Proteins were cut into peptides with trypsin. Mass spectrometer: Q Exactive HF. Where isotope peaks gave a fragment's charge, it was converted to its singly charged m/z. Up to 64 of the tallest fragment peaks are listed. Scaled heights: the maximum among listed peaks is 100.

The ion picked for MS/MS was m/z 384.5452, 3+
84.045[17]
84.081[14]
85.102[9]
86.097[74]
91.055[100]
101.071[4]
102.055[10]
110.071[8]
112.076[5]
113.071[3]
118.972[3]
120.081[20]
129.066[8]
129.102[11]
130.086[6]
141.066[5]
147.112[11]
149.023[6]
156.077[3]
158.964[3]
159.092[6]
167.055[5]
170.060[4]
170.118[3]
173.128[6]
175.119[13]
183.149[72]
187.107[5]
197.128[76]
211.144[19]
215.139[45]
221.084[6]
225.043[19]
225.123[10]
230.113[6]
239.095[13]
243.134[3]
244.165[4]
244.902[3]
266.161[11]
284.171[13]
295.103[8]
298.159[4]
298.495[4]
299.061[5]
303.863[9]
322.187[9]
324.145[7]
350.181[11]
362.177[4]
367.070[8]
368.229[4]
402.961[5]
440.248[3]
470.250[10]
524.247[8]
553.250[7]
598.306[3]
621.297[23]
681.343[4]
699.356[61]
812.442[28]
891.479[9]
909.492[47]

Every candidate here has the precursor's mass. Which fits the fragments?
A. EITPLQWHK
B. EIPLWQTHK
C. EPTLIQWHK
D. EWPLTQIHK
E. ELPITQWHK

Option E.

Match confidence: 0.99
Fragment annotation:
147.112 y1
284.171 y2
470.250 y3
598.306 y4
699.356 y5
350.181 y5++
812.442 y6
909.492 y7
243.134 b2
129.102 y1-H2O
130.086 y1-NH3
266.161 y2-H2O
681.343 y5-H2O
891.479 y7-H2O
225.123 b2-H2O
102.055 a1
215.139 a2
440.248 PITQ internal
553.250 TQWH internal
84.045 Imm-E-H2O
84.081 Imm-K-NH3
86.097 Imm-L/I
101.071 Imm-Q
110.071 Imm-H
159.092 Imm-W